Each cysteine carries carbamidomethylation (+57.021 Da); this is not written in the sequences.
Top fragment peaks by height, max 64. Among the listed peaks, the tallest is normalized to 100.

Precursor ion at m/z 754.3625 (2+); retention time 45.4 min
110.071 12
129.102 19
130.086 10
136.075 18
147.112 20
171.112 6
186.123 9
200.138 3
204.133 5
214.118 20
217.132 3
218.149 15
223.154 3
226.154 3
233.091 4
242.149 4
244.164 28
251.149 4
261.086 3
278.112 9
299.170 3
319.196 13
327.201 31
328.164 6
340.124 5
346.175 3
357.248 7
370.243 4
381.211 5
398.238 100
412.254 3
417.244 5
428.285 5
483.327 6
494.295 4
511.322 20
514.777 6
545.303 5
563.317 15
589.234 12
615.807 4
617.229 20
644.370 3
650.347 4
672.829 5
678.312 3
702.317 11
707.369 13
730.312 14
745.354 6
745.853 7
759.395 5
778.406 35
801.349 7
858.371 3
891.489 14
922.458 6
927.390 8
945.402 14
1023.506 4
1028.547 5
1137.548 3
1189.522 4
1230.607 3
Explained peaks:
mz,ion
147.112,y1
218.149,y2
319.196,y3
563.317,y5
650.347,y6
707.369,y7
778.406,y8
891.489,y9
1028.547,y10
514.777,y10++
1230.607,y12
615.807,y12++
672.829,y13++
278.112,b2
617.229,b5
730.312,b6
801.349,b7
858.371,b8
945.402,b9
1189.522,b11
129.102,y1-H2O
130.086,y1-NH3
200.138,y2-H2O
545.303,y5-H2O
261.086,b2-NH3
927.390,b9-H2O
589.234,a5
702.317,a6
745.354,precursor-H2O++
745.853,precursor-NH3++
223.154,internal HI-CO
242.149,internal IAG
251.149,internal HI
328.164,internal PFT-H2O
340.124,internal SDH
346.175,internal PFT
110.071,imm H
136.075,imm Y
ID: YNSDHIAGSPFTAK [firm]
Modified residues: none
Chemical formula: C67H98N18O22
Precursor error: +0.1 ppm
Matched intensity: 55%
Backbone bonds with an ion: 11 of 13
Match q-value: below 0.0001
Protein match: Filamin B (FLNB, A0A671XTP3)
Location: 1879-1892
Species: Sparus aurata
Precursor neutral mass: 1506.710 Da

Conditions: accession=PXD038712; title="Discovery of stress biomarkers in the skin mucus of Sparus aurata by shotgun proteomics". This one is from Sparus aurata. Conditions of this sample: material: skin mucus; treatment: hypoxia. Proteolysis was carried out with trypsin. The mass spectrometer used for acquisition was Q Exactive.